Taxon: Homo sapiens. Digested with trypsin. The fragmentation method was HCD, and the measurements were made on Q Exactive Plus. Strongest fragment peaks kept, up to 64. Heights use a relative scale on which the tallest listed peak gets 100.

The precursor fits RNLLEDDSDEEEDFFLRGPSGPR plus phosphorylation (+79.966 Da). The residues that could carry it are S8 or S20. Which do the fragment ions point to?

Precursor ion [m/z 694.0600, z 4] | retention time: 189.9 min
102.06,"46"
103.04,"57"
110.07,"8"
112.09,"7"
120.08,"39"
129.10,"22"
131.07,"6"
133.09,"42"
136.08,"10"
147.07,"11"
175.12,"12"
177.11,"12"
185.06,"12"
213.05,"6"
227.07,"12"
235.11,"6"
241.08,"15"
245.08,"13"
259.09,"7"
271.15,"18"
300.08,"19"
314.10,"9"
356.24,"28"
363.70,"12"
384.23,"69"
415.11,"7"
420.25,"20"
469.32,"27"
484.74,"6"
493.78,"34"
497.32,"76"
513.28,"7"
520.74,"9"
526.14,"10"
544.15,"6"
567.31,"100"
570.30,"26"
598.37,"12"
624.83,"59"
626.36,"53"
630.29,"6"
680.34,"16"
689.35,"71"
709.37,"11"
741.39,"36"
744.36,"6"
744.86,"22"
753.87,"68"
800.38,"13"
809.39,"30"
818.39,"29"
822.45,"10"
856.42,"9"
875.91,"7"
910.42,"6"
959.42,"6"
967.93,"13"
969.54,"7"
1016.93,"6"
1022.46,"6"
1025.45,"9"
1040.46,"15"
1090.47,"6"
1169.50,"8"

Take y10++ at 567.31, y12++ at 689.35 and y13++ at 753.87: this evidence fits S8 and not S20. With the modification at S8, the peptide reads RNLLEDDS[+79.9663]DEEEDFFLRGPSGPR.

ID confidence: 99%
Ions assigned: 102.06 [immonium E] | 112.09 [immonium R-NH3] | 120.08 [immonium F] | 175.12 [y1] | 227.07 [int. ED-H2O] | 241.08 [int. EE-H2O] | 245.08 [int. ED] | 259.09 [int. EE] | 271.15 [b2] | 356.24 [a3] | 363.70 [y7++] | 384.23 [b3] | 420.25 [y8++] | 469.32 [a4] | 493.78 [y9++] | 497.32 [b4] | 513.28 [y5] | 520.74 [b9-H3PO4++] | 567.31 [y10++] | 570.30 [y6] | 598.37 [a5] | 624.83 [y11++] | 626.36 [b5] | 680.34 [y12-H2O++] | 689.35 [y12++] | 709.37 [y7-NH3] | 741.39 [b6] | 744.86 [y13-H2O++] | 753.87 [y13++] | 809.39 [y14-H2O++] | 818.39 [y14++] | 822.45 [y8-NH3] | 856.42 [b7] | 875.91 [y15++] | 910.42 [y16-H3PO4++] | 967.93 [y17-H3PO4++] | 1016.93 [y17++] | 1025.45 [y18-H3PO4++] | 1040.46 [b9-H3PO4] | 1169.50 [b10-H3PO4]